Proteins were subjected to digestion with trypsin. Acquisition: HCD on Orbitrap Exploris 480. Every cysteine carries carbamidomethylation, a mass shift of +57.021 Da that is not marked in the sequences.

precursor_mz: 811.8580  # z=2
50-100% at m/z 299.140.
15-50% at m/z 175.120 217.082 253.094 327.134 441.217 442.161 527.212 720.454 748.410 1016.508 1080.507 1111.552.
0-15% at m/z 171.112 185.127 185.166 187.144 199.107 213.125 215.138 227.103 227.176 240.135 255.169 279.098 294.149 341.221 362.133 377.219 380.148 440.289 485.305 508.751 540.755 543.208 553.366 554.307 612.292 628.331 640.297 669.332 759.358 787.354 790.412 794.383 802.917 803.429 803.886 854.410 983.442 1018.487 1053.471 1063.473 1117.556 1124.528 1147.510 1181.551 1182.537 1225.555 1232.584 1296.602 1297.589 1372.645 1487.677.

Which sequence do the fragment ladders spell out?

The 2+ precursor ion, m/z 811.8580, has neutral mass 1621.701 Da.

y series | from C-terminus | start H2O + H+ (19.018):
y2 294.149: +275.131 = a gap that fits F + Q, or K + M(+15.99) (order open)
y3 441.217: +147.068 = F
y4 554.307: +113.090 = L/I
y5 669.332: +115.025 = D
y7 854.410: +185.078 = a gap that fits A + N, or G + Q (order open)
y8 983.442: +129.032 = E
y9 1080.507: +97.065 = P
y10 1181.551: +101.044 = T
From the final y ion to the whole peptide (MH+): 441.16 = an unread stretch

b ions in order from the N-terminus, measured from a proton (1.007):
b2 327.134: +326.127 = perhaps Y + Y
b3 442.161: +115.027 = D
b4 543.208: +101.047 = T

From these steps alone: [326.127]DTPE[185.078]DLF[275.131]. Each L may be isoleucine.

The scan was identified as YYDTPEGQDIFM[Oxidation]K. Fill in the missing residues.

YY accounts for the 326.127 gap (calc. 326.127).
GQ accounts for the 185.078 gap (calc. 185.080).
M[Oxidation]K accounts for the 275.131 gap (calc. 275.130).
Calculated mass 1621.697 Da; observed 1621.701 Da.

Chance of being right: 99%
Peaks accounted for:
294.149 y2
299.140 a2
327.134 b2
362.133 internal-YDT-H2O
377.219 y3-CH4SO
380.148 internal-YDT
441.217 y3
442.161 b3
527.212 internal-PEGQD
540.755 y9++
543.208 b4
554.307 y4
640.297 internal-PEGQDI
669.332 y5
790.412 y7-CH4SO
854.410 y7
983.442 y8
1016.508 y9-CH4SO
1063.473 y9-NH3
1080.507 y9
1117.556 y10-CH4SO
1181.551 y10
1232.584 y11-CH4SO